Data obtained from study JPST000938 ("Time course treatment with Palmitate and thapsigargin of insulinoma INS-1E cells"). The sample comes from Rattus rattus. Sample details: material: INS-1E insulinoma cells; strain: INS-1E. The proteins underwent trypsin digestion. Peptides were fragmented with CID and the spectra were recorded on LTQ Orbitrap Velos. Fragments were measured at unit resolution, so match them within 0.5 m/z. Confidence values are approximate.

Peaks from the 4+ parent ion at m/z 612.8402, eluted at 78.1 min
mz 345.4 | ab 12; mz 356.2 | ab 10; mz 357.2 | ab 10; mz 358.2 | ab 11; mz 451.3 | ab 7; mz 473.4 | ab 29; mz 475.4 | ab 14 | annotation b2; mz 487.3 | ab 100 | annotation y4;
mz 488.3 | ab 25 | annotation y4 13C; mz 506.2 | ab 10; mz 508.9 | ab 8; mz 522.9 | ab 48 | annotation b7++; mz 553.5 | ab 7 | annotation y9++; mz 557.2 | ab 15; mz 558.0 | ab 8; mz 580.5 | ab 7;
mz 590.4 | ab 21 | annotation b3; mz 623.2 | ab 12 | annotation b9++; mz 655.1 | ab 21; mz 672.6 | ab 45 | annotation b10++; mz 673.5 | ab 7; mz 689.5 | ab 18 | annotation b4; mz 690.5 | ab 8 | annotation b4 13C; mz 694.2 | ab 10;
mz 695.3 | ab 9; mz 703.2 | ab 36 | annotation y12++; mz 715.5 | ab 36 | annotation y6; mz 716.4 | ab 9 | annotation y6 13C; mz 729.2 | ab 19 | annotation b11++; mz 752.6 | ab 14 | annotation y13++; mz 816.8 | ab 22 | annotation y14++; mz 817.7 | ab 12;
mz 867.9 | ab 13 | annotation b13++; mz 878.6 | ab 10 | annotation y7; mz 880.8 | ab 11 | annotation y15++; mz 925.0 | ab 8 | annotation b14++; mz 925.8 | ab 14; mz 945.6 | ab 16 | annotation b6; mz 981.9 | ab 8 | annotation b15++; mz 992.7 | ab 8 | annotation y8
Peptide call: (itraq8)-GIDVQQVSLVINYDLPTNR, 99%
Elemental formula: C101[13C]7H178N29[15N]O34
Calculated monoisotopic mass: 2447.3327 Da
Error: -0.4 ppm
Observed mass: 2447.332 Da